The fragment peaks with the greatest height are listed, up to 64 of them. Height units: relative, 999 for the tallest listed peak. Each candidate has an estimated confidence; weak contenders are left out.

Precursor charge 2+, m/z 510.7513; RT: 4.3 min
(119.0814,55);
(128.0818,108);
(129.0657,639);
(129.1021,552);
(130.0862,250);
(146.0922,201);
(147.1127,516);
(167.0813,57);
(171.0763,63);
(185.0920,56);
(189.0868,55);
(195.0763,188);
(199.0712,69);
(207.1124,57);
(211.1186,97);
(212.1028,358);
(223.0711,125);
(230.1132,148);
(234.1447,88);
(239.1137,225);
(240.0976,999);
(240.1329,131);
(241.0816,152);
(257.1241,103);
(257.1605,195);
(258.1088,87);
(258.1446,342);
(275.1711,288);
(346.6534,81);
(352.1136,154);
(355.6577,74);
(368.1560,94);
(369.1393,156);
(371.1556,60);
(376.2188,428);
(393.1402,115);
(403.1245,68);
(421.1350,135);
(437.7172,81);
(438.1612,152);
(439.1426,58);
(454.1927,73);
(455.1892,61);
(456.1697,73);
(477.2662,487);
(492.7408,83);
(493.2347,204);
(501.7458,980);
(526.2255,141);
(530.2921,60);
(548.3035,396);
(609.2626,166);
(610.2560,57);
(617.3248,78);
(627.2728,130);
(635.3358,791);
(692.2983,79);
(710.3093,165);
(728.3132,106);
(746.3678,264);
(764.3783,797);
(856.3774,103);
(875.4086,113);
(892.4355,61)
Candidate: QQESATTQK
ID confidence: 99%
Modified residues: none
Mass error: -0.3 ppm
Share of listed intensity explained: 71%
Bonds covered: 8 of 8
From protein: Rhodopsin (RHO, P02699)
Position in protein: 237-245
Order taken from the database: none
Fragment assignments: y1 = 147.1127 | y2 = 275.1711 | y3 = 376.2188 | y4 = 477.2662 | y5 = 548.3035 | y6 = 635.3358 | y7 = 764.3783 | y8 = 892.4355 | b2 = 257.1241 | y1-H2O = 129.1021 | y1-NH3 = 130.0862 | y2-H2O = 257.1605 | y2-NH3 = 258.1446 | y5-H2O = 530.2921 | y6-H2O = 617.3248 | y7-H2O = 746.3678 | y8-NH3 = 875.4086 | y8-H2O²⁺ = 437.7172 | b2-H2O = 239.1137 | b2-NH3 = 240.0976 | b3-H2O = 368.1560 | b3-NH3 = 369.1393 | b4-H2O = 455.1892 | b4-NH3 = 456.1697 | b5-H2O = 526.2255 | b6-H2O = 627.2728 | b7-H2O = 728.3132 | b8-H2O = 856.3774 | prec-H2O²⁺ = 501.7458 | internal-TQ-H2O = 212.1028 | internal-TQ = 230.1132 | internal-QE = 258.1088

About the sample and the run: The specimen is from Bos taurus. The sample: material: rod outer segment membranes. The proteins had been digested by trypsin. The peptide ions were fragmented by HCD; the mass spectrometer was Orbitrap Exploris 480.